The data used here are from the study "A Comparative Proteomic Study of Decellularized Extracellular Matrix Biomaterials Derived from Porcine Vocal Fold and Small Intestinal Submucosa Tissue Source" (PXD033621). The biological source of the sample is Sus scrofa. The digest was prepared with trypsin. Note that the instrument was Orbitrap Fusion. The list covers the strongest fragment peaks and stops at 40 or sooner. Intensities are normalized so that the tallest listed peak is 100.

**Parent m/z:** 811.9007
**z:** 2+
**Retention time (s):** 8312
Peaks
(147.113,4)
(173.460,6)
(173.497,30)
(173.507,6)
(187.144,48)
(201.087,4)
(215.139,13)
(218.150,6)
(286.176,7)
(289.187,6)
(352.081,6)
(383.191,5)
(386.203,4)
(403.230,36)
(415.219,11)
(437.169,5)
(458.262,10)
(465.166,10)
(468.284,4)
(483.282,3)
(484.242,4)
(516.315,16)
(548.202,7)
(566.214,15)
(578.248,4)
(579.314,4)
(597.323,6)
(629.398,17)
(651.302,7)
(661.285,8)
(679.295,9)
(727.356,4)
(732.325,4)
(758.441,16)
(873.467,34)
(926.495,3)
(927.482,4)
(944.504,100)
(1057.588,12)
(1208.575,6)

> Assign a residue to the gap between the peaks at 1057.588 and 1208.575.
The separation is 150.987, consistent with cysteine (C) with trioxidation at residue mass 150.994.

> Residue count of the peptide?
It has 15 residues.

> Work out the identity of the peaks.
147.113 y1 | 218.150 y2 | 289.187 y3 | 403.230 y4 | 516.315 y5 | 629.398 y6 | 758.441 y7 | 873.467 y8 | 944.504 y9 | 1057.588 y10 | 1208.575 y11 | 215.139 b2 | 286.176 b3 | 415.219 b4 | 566.214 b5 | 679.295 b6 | 386.203 y4-NH3 | 926.495 y9-H2O | 927.482 y9-NH3 | 548.202 b5-H2O | 661.285 b6-H2O | 732.325 b7-H2O | 187.144 a2 | 651.302 a6 | 201.087 int AE | 352.081 int AEC[Trioxidation] | 465.166 int IAEC[Trioxidation]

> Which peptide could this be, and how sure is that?
TIAEC[Trioxidation]LADELINAAK
Confidence in the match: 0.90

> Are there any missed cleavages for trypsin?
Missed cleavages: none.

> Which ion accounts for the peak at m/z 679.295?
The identity of the m/z 679.295 peak is b6: the first 6 residues (TIAECL), charge 1+.